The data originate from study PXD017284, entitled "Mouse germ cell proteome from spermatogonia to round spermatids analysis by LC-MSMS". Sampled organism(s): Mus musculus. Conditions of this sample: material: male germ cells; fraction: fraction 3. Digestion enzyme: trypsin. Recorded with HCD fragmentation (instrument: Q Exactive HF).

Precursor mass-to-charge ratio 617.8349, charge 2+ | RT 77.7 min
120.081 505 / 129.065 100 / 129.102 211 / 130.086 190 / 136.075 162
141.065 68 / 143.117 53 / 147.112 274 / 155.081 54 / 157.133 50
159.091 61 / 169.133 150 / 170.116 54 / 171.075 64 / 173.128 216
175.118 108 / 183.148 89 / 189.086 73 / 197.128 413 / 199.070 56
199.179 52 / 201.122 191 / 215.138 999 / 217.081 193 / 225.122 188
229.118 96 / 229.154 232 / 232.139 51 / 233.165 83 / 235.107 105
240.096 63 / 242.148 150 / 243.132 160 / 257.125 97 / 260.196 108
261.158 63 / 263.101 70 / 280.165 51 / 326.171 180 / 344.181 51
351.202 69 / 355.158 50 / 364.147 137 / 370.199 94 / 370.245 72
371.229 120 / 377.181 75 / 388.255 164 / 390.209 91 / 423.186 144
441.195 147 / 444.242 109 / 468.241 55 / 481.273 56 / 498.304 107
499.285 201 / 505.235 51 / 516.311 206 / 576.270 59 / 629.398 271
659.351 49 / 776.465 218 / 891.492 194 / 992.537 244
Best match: ELTDFLQQLK (99%)
Modifications: none
Molecular formula: C56H91N13O18
Mass error: -4.3 ppm
Bonds covered: 8 of 9
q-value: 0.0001
Organism: Mus musculus
Precursor neutral mass: 1233.655 Da
Residues whose order the peaks leave open: E1-L2
Annotated peaks:
120.081 505 immonium F / 129.065 100 n/a / 129.102 211 y1-H2O / 130.086 190 y1-NH3 / 136.075 162 n/a
141.065 68 n/a / 143.117 53 n/a / 147.112 274 y1 / 155.081 54 n/a / 157.133 50 n/a
159.091 61 n/a / 169.133 150 n/a / 170.116 54 n/a / 171.075 64 n/a / 173.128 216 n/a
175.118 108 n/a / 183.148 89 n/a / 189.086 73 int. TD-CO / 197.128 413 n/a / 199.070 56 int. TD-H2O
199.179 52 n/a / 201.122 191 n/a / 215.138 999 a2 / 217.081 193 int. TD / 225.122 188 b2-H2O
229.118 96 n/a / 229.154 232 n/a / 232.139 51 n/a / 233.165 83 int. FL-CO / 235.107 105 int. DF-CO
240.096 63 n/a / 242.148 150 int. LQ / 243.132 160 b2 / 257.125 97 int. QQ / 260.196 108 y2
261.158 63 int. FL / 263.101 70 int. DF / 280.165 51 n/a / 326.171 180 b3-H2O / 344.181 51 b3
351.202 69 n/a / 355.158 50 n/a / 364.147 137 int. TDF / 370.199 94 n/a / 370.245 72 y3-H2O
371.229 120 y3-NH3 / 377.181 75 n/a / 388.255 164 y3 / 390.209 91 n/a / 423.186 144 n/a
441.195 147 b4-H2O / 444.242 109 n/a / 468.241 55 n/a / 481.273 56 n/a / 498.304 107 y4-H2O
499.285 201 y4-NH3 / 505.235 51 n/a / 516.311 206 y4 / 576.270 59 n/a / 629.398 271 y5
659.351 49 n/a / 776.465 218 y6 / 891.492 194 y7 / 992.537 244 y8